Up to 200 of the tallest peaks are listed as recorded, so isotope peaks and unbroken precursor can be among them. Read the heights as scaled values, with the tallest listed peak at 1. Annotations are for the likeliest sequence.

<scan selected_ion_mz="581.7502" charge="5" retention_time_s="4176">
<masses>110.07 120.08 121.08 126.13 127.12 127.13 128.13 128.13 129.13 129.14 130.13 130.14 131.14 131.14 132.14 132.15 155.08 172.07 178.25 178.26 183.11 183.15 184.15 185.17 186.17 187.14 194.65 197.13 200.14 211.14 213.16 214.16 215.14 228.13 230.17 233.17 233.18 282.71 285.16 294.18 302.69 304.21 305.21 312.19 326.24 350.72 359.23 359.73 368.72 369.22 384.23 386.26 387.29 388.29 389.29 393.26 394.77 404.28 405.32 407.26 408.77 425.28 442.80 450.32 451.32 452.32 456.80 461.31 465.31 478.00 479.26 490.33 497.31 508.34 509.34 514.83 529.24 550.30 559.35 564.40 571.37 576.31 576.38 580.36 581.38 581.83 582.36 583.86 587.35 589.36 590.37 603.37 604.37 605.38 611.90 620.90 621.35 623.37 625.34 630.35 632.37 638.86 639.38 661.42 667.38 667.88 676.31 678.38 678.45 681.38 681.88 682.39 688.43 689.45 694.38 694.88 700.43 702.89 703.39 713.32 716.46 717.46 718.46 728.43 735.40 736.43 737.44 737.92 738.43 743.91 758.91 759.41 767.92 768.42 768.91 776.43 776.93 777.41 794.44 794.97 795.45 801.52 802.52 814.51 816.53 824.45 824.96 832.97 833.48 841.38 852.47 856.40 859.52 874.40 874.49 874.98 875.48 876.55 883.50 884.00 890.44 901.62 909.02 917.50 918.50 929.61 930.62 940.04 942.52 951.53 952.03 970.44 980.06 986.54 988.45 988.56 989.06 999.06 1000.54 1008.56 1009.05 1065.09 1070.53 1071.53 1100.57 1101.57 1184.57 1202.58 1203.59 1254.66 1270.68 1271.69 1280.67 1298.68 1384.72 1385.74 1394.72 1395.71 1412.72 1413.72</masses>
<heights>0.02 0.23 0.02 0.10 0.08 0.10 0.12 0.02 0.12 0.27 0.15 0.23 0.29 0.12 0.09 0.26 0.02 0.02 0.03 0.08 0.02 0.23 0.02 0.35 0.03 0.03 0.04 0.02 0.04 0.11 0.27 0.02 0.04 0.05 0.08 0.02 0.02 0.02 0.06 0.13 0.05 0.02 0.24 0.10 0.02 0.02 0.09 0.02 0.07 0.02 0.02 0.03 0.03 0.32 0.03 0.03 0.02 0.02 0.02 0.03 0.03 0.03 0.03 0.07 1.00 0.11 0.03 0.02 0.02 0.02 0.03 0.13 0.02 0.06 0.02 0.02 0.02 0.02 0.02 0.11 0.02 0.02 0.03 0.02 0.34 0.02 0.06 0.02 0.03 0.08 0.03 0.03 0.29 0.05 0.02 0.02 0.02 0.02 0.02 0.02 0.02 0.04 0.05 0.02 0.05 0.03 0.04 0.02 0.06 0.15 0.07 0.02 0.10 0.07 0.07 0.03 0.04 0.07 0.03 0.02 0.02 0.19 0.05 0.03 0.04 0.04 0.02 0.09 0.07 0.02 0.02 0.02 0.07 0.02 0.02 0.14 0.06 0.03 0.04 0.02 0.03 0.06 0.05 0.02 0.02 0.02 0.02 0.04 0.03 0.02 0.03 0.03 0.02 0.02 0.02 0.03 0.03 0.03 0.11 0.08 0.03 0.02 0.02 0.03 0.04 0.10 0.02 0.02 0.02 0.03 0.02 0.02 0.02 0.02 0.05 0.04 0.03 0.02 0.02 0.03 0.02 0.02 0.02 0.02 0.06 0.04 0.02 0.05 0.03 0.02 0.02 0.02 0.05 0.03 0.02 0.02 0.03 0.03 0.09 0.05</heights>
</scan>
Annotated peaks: 451.32 y1 +K[TMTpro], 564.40 y2 +I, 282.71 y2++, 678.45 y3 +N, 876.55 y5 +PT, 638.86 y8++ +ERD, 702.89 y9++ +Q, 776.43 y10++ +F, 832.97 y11++ +I, 883.50 y12++ +T, 940.04 y13++ +I, 988.56 y14++ +P, 213.16 b2 +LV, 326.24 b3 +I, 497.31 b5 +NG, 929.61 b6 +K[TMTpro], 465.31 b6++, 620.90 b9++ +PIT, 661.42 y3-NH3, 859.52 y5-NH3, 630.35 y8-NH3++, 694.38 y9-NH3++, 767.92 y10-NH3++, 824.45 y11-NH3++, 874.49 y12-H2O++, 874.98 y12-NH3++, 980.06 y14-NH3++, 456.80 b6-NH3++, 611.90 b9-H2O++, 185.17 a2, 901.62 a6, 285.16 internal ING, 294.18 internal PIT-H2O, 312.19 internal PIT, 384.23 internal VING, 425.28 internal PITI, 529.24 internal QERD, 604.37 internal NGK[TMTpro], 717.46 internal INGK[TMTpro], 120.08 Imm-F, 305.21 tag ion, 126.13 tag reporter, 127.12 tag reporter, 127.13 tag reporter, 128.13 tag reporter, 128.13 tag reporter, 129.13 tag reporter, 129.14 tag reporter, 130.13 tag reporter, 130.14 tag reporter, 131.14 tag reporter, 131.14 tag reporter, 132.14 tag reporter, 132.15 tag reporter, 121.08 Imm-F isotope, 186.17 a2 isotope, 214.16 b2 isotope, 452.32 y1 isotope, 605.38 internal NGK[TMTpro] isotope, 694.88 y9-NH3++ isotope, 718.46 internal INGK[TMTpro] isotope, 768.42 y10-NH3++ isotope, 768.91 y10-NH3++ 2nd isotope, 776.93 y10++ isotope, 824.96 y11-NH3++ isotope, 833.48 y11++ isotope, 875.48 y12-NH3++ isotope, 884.00 y12++ isotope, 930.62 b6 isotope, 989.06 y14++ isotope
Candidate peptides:
1) LVINGK[TMTpro]PITIFQERDPTNIK[TMTpro] | confident
Mods: a TMTpro tag on K6 and a TMTpro tag on K20 | Calculated monoisotopic mass: 2903.7094 Da | Error: +1.8 ppm | Bonds covered: 14 of 19 | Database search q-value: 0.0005

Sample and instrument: The sample under study is from Mus musculus. Sample conditions: material: heart. Digest: trypsin. Instrument used: Orbitrap Fusion Lumos. Fragmentation used: HCD.